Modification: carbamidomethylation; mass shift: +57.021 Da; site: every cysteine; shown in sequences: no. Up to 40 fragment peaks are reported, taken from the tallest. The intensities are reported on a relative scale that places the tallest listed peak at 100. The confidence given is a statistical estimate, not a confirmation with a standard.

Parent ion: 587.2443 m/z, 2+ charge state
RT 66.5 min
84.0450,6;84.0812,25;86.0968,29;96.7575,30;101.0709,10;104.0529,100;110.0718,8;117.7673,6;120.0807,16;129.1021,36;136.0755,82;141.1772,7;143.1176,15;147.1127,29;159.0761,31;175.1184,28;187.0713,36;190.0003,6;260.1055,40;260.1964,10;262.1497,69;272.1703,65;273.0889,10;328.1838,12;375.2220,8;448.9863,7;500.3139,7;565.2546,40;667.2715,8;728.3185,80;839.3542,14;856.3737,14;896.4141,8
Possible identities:
* DAMQYTSDSR [confident, 99%]
Modifications: none; Calculated mass: 1172.4768 Da; Error: -2.3 ppm; Intensity explained: 62%; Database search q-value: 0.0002; Observed mass: 1172.474 Da; Stretches of unproven order: D1-A2, T6-D8
Assignments:
104.0529 → imm M
136.0755 → imm Y
728.3185 → y6
262.1497 → y2
565.2546 → y5
260.1055 → int. MQ
187.0713 → b2
159.0761 → a2
175.1184 → y1
856.3737 → y7
839.3542 → y7-NH3
101.0709 → imm Q
84.0450 → imm Q-NH3

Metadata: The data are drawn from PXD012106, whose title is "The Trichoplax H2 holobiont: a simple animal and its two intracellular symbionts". The sample was sourced from Trichoplax sp. H2. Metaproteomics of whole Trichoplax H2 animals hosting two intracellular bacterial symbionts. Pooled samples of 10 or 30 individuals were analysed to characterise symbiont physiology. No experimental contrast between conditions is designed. The sample: material: whole animals. Protease for the digest: trypsin. These are HCD spectra acquired on Q Exactive.